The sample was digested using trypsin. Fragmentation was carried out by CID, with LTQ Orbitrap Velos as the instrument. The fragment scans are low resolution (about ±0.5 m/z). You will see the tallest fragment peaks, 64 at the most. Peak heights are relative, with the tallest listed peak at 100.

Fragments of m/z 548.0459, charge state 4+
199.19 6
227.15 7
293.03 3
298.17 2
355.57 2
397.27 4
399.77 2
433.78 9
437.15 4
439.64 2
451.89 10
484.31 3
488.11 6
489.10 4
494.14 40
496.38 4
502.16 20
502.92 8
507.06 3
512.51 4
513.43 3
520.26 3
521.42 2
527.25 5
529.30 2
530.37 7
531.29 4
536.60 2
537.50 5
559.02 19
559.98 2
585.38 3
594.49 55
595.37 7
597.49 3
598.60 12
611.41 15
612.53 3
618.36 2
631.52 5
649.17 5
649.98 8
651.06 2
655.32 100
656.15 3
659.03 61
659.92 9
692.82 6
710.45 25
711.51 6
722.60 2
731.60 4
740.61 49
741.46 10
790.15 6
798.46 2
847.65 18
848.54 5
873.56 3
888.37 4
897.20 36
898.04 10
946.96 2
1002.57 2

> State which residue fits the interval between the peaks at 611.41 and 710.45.
With a residue mass of 99.07, valine (V) matches the gap of 99.04.

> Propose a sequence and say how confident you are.
1. IIAVVDVYEALTSDRPYHK - confident, 99%

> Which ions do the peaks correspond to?
y17 3+	655.32
y11 2+	659.03
y10 2+	594.49
y12 2+	740.61
y12 3+	494.14
y15 2+	897.20
b7	710.45
b9 2+ or y8 2+	502.16
y9 2+	559.02
y14 2+	847.65
b6	611.41
y15 3+	598.60
y7 2+	451.89
y11-H2O 3+	433.78
y11-H2O 2+	649.98
b2	227.15
y13 2+	790.15
b7 isotope	711.51
b10 2+	537.50
b5	496.38
b4	397.27
b6 isotope	612.53
b8	873.56
b9	1002.57
b3	298.17

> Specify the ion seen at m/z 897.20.
The ion observed at m/z 897.20 is y15 2+. It represents the last 15 residues (VDVYEALTSDRPYHK), charge 2+.

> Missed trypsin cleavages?
No missed cleavages.